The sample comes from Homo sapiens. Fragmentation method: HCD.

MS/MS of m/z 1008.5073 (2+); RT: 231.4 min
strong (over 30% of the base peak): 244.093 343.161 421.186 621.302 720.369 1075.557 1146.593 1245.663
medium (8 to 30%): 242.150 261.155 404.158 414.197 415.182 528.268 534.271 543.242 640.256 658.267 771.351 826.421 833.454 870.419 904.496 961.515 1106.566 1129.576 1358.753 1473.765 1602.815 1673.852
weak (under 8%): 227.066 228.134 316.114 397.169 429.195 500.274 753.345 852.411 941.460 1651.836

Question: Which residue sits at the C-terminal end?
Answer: K = lysine.

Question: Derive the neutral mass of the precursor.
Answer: In daltons, 2015.000, from (m/z − 1.00728) × 2.

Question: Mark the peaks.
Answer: y5 at 621.302 | y11 at 1146.593 | b2 at 244.093 | y3 at 421.186 | b3 at 343.161 | y12 at 1245.663 | y10 at 1075.557 | y6 at 720.369 | b7 at 771.351 | y9 at 961.515 | y7 at 833.454 | b4 at 414.197 | y4 at 534.271 | b8 at 870.419 | b6 at 658.267 | y14 at 1473.765 | y16 at 1673.852 | y15 at 1602.815 | internal-VAED at 415.182 | y2 at 261.155 | b5 at 543.242 | y13 at 1358.753 | y11-NH3 at 1129.576 | y8 at 904.496 | y3-NH3 at 404.158 | b6-H2O at 640.256 | internal-GAL at 242.150 | b4-NH3 at 397.169 | b2-NH3 at 227.066 | internal-AEDL at 429.195 | b9 at 941.460 | b8-H2O at 852.411 | internal-AED at 316.114 | b7-H2O at 753.345 | internal-QV at 228.134

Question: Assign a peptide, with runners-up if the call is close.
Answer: DQVAEDLVANGALVSIC[+57.0215]NK
Estimated probability: 99%
Other possibilities: none found

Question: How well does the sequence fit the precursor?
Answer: From the calculated m/z, 1008.5070, an error of +0.3 ppm follows.

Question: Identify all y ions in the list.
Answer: y2, y3, y4, y5, y6, y7, y8, y9, y10, y11, y12, y13, y14, y15 and y16.

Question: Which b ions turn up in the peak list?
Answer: b2, b3, b4, b5, b6, b7, b8 and b9.

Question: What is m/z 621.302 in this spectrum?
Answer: The peak at m/z 621.302 comes from y5, that is, the last 5 residues (SICNK), charge 1+.